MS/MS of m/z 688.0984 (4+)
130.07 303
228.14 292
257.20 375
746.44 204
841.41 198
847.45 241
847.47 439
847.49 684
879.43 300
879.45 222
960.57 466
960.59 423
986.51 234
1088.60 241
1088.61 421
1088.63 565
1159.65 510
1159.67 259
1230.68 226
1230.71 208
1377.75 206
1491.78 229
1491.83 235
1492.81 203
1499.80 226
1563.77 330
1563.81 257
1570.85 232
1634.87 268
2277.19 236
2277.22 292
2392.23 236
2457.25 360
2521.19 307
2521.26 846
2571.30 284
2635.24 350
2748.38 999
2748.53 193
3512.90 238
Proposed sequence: LNEDLRSWTAADM[+15.9949]AAQITKRKWE (almost certain, 99%)
Modified residues: oxidation on M13; Elemental formula: C119H189N35O38S; Precursor mass error: -0.3 ppm; Explained intensity: 36%
What each peak is: 746.44 y(5), 847.49 y(6), 960.57 y(7), 1088.63 y(8), 1159.65 y(9), 1230.68 y(10), 1377.75 y(11), 1492.81 y(12), 1563.81 y(13), 1634.87 y(14), 841.41 y(21)^3, 879.43 y(22)^3, 228.14 b(2), 1499.80 y(13)-CH4SO, 1570.85 y(14)-CH4SO

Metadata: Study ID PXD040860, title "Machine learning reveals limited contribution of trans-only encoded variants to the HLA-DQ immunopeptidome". The sample comes from Homo sapiens. Conditions of this sample: run type: fraction series; strain: IHW09060; material: HLA-homozygous B lymphoblastoid cells; medium: RPMI with 15% fetal bovine serum and sodium pyruvate; extract: HLA-DQ-bound peptides (SPVL3 antibody affinity eluate); fraction: RP-HPLC fraction 24. No protease digestion was performed before the peptides were measured. The instrument was TripleTOF 5600.